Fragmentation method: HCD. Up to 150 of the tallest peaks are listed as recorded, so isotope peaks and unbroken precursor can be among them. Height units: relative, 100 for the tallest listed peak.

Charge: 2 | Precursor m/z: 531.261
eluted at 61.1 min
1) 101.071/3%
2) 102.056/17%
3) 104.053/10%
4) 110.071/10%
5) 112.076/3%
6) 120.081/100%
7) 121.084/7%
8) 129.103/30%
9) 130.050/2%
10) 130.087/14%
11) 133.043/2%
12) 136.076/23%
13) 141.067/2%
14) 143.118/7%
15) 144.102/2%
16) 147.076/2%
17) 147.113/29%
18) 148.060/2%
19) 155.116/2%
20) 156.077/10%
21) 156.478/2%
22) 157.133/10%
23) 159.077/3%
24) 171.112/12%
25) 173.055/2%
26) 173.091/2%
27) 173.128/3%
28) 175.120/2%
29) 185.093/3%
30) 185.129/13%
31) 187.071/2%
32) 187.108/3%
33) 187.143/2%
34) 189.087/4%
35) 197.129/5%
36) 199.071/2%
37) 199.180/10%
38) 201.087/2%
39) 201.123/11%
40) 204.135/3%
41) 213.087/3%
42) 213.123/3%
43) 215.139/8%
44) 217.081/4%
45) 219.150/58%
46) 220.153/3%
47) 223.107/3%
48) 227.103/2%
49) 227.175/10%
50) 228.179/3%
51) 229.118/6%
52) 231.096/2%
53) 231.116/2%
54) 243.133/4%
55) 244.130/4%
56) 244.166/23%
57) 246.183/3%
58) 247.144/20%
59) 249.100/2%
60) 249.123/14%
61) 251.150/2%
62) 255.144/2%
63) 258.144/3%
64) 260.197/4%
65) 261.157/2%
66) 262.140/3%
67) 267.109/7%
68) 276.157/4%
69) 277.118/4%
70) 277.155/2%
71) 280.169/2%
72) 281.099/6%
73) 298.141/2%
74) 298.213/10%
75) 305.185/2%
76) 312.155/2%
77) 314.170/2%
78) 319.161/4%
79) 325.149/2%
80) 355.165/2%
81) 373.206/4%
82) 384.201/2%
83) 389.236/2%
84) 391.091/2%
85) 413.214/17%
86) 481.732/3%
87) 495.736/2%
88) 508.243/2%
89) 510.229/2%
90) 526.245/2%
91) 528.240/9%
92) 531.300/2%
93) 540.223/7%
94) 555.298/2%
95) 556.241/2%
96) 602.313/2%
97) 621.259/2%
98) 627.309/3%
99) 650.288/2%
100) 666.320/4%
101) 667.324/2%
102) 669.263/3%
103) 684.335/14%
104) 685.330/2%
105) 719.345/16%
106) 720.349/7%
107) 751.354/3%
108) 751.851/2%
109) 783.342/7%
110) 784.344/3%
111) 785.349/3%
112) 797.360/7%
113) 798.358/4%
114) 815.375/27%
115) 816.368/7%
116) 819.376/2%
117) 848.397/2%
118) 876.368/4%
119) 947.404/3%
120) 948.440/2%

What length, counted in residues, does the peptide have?
Residues: 9.

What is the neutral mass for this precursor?
Neutral mass: 1060.507 Da; formula: (m/z − 1.00728) × 2.

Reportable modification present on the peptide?
Yes, namely deamidation on N6.

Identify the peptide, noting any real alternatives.
- FVMGVN(deam)HEK | 0.99

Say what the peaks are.
imm(F)	120.081
a2	219.150
y1-H2O	129.103
y1	147.113
y7	815.375
b2	247.144
y3	413.214
imm(E)	102.056
y1-NH3	130.087
y6	684.335
imm(M)	104.053
imm(H)	110.071
y4	528.240
imm(F) isotope	121.084
y7-H2O	797.360
int(HE)	267.109
y7-H2O isotope	798.358
y6-H2O	666.320
y2	276.157
a2 isotope	220.153
y2-H2O	258.144
y5	627.309
int(HE-H2O)	249.100
y4-H2O	510.229
y6-H2O isotope	667.324
int(VM)	231.116

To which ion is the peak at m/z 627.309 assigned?
Identity of m/z 627.309: y5 - the last 5 residues (VNHEK), charge 1+.